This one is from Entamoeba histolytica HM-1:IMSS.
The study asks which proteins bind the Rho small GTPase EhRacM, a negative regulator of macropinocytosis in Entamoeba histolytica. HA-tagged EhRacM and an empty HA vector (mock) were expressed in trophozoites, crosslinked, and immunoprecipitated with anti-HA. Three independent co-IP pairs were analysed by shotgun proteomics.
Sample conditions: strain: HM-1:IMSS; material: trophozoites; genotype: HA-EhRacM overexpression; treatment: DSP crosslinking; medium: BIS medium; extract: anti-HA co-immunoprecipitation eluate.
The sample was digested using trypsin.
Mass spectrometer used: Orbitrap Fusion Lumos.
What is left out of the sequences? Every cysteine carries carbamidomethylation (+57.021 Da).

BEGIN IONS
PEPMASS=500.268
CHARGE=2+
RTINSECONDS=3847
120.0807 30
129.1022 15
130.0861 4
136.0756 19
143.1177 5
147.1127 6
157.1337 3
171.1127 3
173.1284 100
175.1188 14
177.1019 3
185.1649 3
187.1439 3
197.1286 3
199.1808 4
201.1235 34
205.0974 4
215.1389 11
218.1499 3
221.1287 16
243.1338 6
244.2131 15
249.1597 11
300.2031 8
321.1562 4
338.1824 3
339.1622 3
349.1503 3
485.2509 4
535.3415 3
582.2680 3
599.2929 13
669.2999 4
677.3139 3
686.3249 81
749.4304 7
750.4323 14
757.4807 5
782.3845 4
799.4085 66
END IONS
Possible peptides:
1. SLISNFYR - 99%
Modifications: none; Calculated mass: 998.5185 Da; Share of listed intensity explained: 71%; Source protein: Rab family GTPase (EHI_053420, A0A8U0WNW9); Position in protein: 70-77; Observed mass: 998.521 Da; Order not shown by the fragments: S1-L2
Interpreted peaks:
120.0807  imm. F
136.0756  imm. Y
173.1284  a2
175.1188  y1
201.1235  b2
321.1562  y2-NH3
338.1824  y2
349.1503  SNF internal
485.2509  y3
582.2680  y4-NH3
599.2929  y4
669.2999  y5-NH3
686.3249  y5
782.3845  y6-NH3
799.4085  y6